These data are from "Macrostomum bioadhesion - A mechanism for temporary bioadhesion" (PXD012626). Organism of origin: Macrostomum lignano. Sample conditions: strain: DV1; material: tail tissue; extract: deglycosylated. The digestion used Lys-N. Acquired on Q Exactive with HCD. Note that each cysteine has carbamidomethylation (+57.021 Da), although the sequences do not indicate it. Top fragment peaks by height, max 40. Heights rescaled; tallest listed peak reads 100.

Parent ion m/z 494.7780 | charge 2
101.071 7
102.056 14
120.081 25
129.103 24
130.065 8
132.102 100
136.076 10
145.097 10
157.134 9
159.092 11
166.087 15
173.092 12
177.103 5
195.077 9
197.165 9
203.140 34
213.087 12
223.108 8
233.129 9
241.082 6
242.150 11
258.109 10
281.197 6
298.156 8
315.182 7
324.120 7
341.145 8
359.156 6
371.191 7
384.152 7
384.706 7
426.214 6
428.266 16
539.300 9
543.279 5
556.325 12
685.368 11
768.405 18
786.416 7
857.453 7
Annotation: y1 +L 132.10, y2 +A 203.14, b2 +KW 315.18, b3 +L 428.27, b4 +Q 556.33, b5 +E 685.37, b6 +T 786.42, b7 +A 857.45, y5-H2O 543.28, b2-NH3 298.16, b4-NH3 539.30, b6-H2O 768.41, b6-H2O²⁺ 384.71, internal TA-CO 145.10, internal TA 173.09, internal LQ 242.15, internal QE 258.11, internal QET-H2O 341.15, internal QET 359.16, internal LQE 371.19, imm(Q) 101.07, imm(E) 102.06, imm(W) 159.09
Possible peptides:
* KWLQETAL	0.99
Formula: C46H73N11O13
Calculated mass: 987.5389 Da
Explained intensity: 66%
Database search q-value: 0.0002
Order not shown by the fragments: K1-W2